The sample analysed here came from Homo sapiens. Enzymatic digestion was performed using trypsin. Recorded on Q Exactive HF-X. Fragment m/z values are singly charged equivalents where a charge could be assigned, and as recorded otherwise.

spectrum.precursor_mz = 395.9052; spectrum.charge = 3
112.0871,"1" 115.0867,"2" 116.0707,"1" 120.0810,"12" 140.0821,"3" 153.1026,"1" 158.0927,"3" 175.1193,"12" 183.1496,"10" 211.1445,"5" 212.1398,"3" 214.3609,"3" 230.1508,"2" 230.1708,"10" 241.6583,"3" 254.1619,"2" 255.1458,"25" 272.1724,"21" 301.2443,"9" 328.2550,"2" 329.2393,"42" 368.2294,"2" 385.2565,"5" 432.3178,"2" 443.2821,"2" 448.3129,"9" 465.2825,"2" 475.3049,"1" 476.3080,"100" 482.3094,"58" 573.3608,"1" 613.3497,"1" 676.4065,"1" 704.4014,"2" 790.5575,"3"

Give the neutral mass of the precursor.
It comes to 1184.694 Da, via (m/z − 1.00728) × 3.

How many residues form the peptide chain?
Number of residues: 8.

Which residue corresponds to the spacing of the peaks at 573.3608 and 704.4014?
Here the gap is 131.0406, a match for methionine (M) with its residue mass of 131.0405.

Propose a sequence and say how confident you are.
(tmt)-VFPMPLPR [secure, 99%]

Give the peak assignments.
y1	175.1193
y2	272.1724
y3	385.2565
y4	482.3094
y4++	241.6583
y5	613.3497
b1	329.2393
b2	476.3080
b3	573.3608
b4	704.4014
y1-NH3	158.0927
y2-H2O	254.1619
y2-NH3	255.1458
y3-NH3	368.2294
y4-NH3	465.2825
a1	301.2443
a2	448.3129
a4	676.4065
int PL-CO	183.1496
int PL	211.1445
Imm-R-NH3	112.0871
Imm-F	120.0810
cleaved tag	230.1708

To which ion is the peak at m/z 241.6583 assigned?
The ion y4++ gives the peak at m/z 241.6583; it corresponds to the last 4 residues (PLPR), charge 2+.

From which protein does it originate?
Condensin complex subunit 2 (NCAPH, Q15003), residues 33 to 40.

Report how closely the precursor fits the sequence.
The calculated m/z equals 395.9054; accordingly, the error equals -0.4 ppm.

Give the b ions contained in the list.
b1, b2, b3 and b4.